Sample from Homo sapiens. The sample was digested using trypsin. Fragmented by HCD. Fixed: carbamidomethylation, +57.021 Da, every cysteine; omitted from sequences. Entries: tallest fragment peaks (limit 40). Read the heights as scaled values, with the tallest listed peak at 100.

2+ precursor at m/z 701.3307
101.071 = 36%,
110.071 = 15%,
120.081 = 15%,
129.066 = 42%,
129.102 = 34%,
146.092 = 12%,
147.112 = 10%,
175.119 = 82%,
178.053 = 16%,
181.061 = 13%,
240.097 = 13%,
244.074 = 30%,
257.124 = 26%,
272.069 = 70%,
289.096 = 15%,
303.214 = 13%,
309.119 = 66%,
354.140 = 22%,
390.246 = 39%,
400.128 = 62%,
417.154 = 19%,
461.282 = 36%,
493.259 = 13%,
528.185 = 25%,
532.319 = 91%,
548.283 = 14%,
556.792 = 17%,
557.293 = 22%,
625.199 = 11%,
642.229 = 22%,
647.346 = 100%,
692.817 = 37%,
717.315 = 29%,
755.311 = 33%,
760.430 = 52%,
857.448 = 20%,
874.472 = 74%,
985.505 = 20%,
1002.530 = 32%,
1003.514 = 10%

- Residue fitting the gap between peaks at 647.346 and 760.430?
  Peak-to-peak difference 113.084; matches leucine or isoleucine (L/I), residue mass 113.084.

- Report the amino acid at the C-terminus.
  Arginine, R.

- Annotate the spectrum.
  101.071	immonium Q
175.119	y1
244.074	a2
257.124	internal QQ
272.069	b2
289.096	internal CQ
303.214	y2
390.246	y3
400.128	b3
417.154	internal CQQ
461.282	y4
493.259	y9-NH3++
528.185	b4
532.319	y5
556.792	y10-H2O++
557.293	y10-H2O++ isotope
625.199	b5-NH3
642.229	b5
647.346	y6
692.817	parent-NH3++
755.311	b6
760.430	y7
857.448	y8-NH3
874.472	y8
985.505	y9-NH3
1002.530	y9

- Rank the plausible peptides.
  [Gln->pyro-Glu]-QCQQNLDAASKR
Match probability: 0.99

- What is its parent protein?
  Mitotic spindle assembly checkpoint protein MAD1 (MAD1L1, Q9Y6D9), residues 133 to 144.